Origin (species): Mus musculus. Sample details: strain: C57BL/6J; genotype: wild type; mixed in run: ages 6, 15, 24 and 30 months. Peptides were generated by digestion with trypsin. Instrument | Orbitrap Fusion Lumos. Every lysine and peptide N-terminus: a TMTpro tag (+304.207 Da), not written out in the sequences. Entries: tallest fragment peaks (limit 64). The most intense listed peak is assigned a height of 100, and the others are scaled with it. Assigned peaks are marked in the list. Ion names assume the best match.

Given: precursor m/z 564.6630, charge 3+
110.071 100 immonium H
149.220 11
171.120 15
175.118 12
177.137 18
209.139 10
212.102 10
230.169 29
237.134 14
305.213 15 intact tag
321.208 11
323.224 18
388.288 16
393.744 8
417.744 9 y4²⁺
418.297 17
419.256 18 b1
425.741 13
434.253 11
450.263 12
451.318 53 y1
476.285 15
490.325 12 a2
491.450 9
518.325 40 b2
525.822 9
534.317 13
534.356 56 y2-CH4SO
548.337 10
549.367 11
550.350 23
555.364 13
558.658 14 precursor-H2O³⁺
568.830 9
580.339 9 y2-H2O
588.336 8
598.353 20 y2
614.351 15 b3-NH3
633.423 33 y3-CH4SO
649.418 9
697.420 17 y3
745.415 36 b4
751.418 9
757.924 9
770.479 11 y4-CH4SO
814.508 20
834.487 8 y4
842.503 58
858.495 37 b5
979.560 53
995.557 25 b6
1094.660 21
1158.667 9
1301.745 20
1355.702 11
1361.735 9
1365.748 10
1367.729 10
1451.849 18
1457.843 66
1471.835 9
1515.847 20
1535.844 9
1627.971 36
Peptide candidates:
  NVP(+15.99)NLHVM(+15.99)K - 70%
Measured neutral mass: 1690.967 Da